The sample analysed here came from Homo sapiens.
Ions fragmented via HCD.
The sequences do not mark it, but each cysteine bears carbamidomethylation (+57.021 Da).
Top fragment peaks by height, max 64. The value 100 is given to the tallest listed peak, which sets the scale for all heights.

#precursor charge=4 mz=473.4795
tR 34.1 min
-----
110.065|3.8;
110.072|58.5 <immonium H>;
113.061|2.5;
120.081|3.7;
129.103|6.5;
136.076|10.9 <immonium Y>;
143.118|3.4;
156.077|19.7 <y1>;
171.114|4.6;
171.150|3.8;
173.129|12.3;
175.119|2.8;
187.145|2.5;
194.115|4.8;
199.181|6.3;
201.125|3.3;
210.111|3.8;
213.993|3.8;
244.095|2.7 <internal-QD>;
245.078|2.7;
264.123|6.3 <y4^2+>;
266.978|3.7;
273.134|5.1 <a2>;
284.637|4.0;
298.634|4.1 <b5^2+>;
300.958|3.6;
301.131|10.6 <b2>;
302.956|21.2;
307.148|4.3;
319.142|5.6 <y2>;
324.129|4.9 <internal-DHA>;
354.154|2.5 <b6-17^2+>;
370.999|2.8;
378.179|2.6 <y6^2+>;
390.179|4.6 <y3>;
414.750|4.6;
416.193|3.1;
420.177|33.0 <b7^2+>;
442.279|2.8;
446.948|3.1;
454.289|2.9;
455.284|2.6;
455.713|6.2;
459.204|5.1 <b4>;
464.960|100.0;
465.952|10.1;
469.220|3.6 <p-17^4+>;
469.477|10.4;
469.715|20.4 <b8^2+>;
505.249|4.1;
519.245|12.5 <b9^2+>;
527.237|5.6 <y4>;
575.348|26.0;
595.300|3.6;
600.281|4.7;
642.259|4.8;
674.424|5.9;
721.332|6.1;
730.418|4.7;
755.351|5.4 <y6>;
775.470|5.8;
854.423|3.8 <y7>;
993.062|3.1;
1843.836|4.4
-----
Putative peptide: HYTGHQDVVVLDHAYH
Conf.: high
Runners-up: none
Formula: C85H119N25O25; Monoisotopic mass: 1889.8809 Da; Precursor error: +4.2 ppm; Intensity explained: 41%; Cleavages seen: 11 of 15; From protein: 5-phosphohydroxy-L-lysine phospho-lyase (PHYKPL, Q8IUZ5); Position in protein: 126-141; Taxon: Homo sapiens; Precursor neutral mass: 1889.889 Da; Order not shown by the fragments: H1-Y2, T3-G4, Q6-D7, L11-D12